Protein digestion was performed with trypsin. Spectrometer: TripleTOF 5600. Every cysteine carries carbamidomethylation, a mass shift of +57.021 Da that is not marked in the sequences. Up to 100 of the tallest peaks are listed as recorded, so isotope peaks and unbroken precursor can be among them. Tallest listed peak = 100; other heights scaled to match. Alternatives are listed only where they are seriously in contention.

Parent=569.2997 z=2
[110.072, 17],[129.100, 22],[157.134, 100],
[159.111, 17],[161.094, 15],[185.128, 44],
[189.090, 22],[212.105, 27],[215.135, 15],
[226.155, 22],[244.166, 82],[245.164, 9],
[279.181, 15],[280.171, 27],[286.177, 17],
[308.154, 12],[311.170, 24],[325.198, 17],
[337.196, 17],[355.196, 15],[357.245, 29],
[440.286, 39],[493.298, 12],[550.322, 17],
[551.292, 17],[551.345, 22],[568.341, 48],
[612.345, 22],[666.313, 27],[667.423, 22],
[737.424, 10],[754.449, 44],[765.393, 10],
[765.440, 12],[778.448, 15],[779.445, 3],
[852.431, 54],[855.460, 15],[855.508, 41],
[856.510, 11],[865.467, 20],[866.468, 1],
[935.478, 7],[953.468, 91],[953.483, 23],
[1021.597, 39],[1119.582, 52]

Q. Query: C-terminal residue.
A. K, lysine.

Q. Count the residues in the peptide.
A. It has 10 residues.

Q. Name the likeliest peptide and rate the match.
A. ALTSVQT(ph)LPK
Est. probability: 99%

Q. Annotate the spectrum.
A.
157.134 a2
185.128 b2
226.155 y2-H2O
244.166 y2
286.177 b3
355.196 b4-H2O
357.245 y3
440.286 y4-H3PO4
666.313 y5
667.423 y6-H3PO4
754.449 y7-H3PO4
765.393 y6
852.431 y7
855.508 y8-H3PO4
856.510 y8-H3PO4 iso1
935.478 y8-H2O
953.468 y8

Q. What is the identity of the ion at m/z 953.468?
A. The m/z 953.468 peak is y8, meaning the last 8 residues (TSVQTLPK), charge 1+.

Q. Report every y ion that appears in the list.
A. y2, y3, y5, y6, y7 and y8.